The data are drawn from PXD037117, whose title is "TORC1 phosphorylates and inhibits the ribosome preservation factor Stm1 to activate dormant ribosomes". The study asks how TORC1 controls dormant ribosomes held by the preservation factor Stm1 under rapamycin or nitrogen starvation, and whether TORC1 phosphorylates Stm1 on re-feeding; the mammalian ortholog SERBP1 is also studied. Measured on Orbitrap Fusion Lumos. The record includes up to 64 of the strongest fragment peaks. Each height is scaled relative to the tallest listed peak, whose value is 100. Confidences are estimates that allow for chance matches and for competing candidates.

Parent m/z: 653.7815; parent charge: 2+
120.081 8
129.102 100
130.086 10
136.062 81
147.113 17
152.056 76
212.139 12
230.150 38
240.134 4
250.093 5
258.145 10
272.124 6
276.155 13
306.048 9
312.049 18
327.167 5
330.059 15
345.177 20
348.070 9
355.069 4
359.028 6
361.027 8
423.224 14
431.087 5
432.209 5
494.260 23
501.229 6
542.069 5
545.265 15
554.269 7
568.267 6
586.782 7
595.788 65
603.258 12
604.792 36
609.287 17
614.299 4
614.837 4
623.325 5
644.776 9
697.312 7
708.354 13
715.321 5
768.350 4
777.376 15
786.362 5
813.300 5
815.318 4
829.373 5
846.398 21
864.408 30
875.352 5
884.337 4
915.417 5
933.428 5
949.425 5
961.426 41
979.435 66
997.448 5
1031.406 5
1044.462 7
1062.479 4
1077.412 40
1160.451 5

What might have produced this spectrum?
TKDSS(+79.97)VDAFEK
Confidence in the match: confident, 99%

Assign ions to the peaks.
immonium F	120.081
y1-H2O	129.102
y1-NH3	130.086
y1	147.113
b2-H2O	212.139
b2	230.150
y2-H2O	258.145
y2	276.155
b3-H2O	327.167
b3	345.177
y3	423.224
b4	432.209
y4	494.260
b5-H3PO4	501.229
y10-H3PO4^2	554.269
y10^2	603.258
precursor-H3PO4^2	604.792
y5	609.287
precursor-H2O^2	644.776
y6	708.354
b7-H3PO4	715.321
y7-H3PO4	777.376
b8-H3PO4	786.362
b7	813.300
y8-H3PO4	864.408
y7	875.352
b8	884.337
b9-H3PO4	933.428
y9-H3PO4	979.435
b9	1031.406
b10-H3PO4	1062.479
y9	1077.412
b10	1160.451

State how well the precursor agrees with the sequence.
From the calculated m/z, 653.7818, an error of -0.4 ppm follows.

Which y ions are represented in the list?
y1, y2, y3, y4, y5, y6, y7, y9 and y10.